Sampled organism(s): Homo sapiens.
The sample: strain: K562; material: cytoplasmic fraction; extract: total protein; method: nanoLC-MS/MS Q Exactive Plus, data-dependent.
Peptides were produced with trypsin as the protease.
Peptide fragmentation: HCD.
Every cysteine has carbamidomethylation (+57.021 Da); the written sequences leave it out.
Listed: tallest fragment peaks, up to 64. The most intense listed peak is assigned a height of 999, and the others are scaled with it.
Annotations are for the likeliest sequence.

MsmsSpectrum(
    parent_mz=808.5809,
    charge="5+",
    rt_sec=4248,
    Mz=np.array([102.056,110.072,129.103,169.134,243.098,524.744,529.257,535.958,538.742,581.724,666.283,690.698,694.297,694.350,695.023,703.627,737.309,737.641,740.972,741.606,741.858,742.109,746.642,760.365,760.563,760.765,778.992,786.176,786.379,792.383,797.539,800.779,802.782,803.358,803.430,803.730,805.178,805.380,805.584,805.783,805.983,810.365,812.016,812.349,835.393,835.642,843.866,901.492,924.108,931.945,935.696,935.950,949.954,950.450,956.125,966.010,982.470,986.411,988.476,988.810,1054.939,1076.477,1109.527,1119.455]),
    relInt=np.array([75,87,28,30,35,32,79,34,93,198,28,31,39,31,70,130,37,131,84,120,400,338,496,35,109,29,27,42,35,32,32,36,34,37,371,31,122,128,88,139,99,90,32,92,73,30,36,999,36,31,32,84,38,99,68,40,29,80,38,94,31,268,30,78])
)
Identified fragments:
* 529.257 = y(4)
* 803.430 = y(15)²⁺
* 535.958 = y(15)³⁺
* 901.492 = y(17)²⁺
* 966.010 = y(18)²⁺
* 956.125 = y(28)³⁺
* 988.476 = y(29)³⁺
* 243.098 = b(2)
* 1076.477 = b(10)
* 538.742 = b(10)²⁺
* 986.411 = b(20)²⁺
* 1054.939 = b(21)²⁺
* 703.627 = b(21)³⁺
* 1119.455 = b(22)²⁺
* 746.642 = b(22)³⁺
* 778.992 = b(23)³⁺
* 812.016 = b(24)³⁺
* 805.178 = precursor-NH3⁵⁺
* 102.056 = imm. E
* 110.072 = imm. H
* 805.380 = precursor-NH3⁵⁺ 13C
* 805.584 = precursor-NH3⁵⁺ 13C2
* 805.783 = precursor-NH3⁵⁺ 13C3
* 988.810 = y(29)³⁺ 13C
Shortlist:
  (ac)-AEGPEEARGHPPGQDDGGGDHEPVPSLRGPPTTAVPCPR (tentative)
Neutral mass: 4037.868 Da